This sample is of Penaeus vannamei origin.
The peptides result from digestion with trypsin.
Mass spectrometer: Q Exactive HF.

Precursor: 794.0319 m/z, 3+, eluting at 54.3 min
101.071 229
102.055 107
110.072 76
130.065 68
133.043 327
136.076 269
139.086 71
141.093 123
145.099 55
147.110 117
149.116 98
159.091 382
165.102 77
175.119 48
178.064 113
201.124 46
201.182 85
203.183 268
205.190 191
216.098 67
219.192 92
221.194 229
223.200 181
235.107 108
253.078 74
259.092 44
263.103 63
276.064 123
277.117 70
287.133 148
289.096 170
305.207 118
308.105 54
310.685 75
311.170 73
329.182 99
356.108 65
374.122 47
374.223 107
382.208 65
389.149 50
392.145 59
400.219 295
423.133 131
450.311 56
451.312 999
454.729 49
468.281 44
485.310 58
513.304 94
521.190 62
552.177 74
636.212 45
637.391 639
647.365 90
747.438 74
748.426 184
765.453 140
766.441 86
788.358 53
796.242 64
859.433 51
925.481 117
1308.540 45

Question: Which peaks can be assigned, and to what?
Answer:
- y1+, 451.31
- y2+, 637.39
- y3+, 765.45
- y4+, 925.48
- b2+, 201.12
- b3+, 329.18
- b4+, 400.22
- b5+, 513.30
- b7+, 788.36
- b11+, 1308.54
- y2-NH3++, 310.69
- y3-NH3+, 748.43
- y4-NH3++, 454.73
- b3-H2O+, 311.17
- b4-H2O+, 382.21
- a5+, 485.31
- int. SQ, 216.10
- int. DF-CO, 235.11
- int. EE, 259.09
- int. DF, 263.10
- int. C(+57.02)D, 276.06
- int. FE, 277.12
- int. SQA, 287.13
- int. C(+57.02)Q, 289.10
- int. FC(+57.02), 308.11
- int. LC(+57.02)D, 389.15
- int. DFE, 392.15
- int. C(+57.02)DF, 423.13
- int. DFEE, 521.19
- int. C(+57.02)DFE, 552.18
- imm. Q, 101.07
- imm. E, 102.06
- imm. C(cam), 133.04
- imm. W, 159.09

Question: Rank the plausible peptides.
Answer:
1. LSQALC(+57.02)DFEEDFC(+57.02)QWK(+304.21) (99%)

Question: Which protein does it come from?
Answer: MAM and LDL-receptor class A domain-containing protein 1 (C7M84_003985, A0A3R7P772), residues 461 to 476.

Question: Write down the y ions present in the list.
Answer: y1, y2, y3 and y4.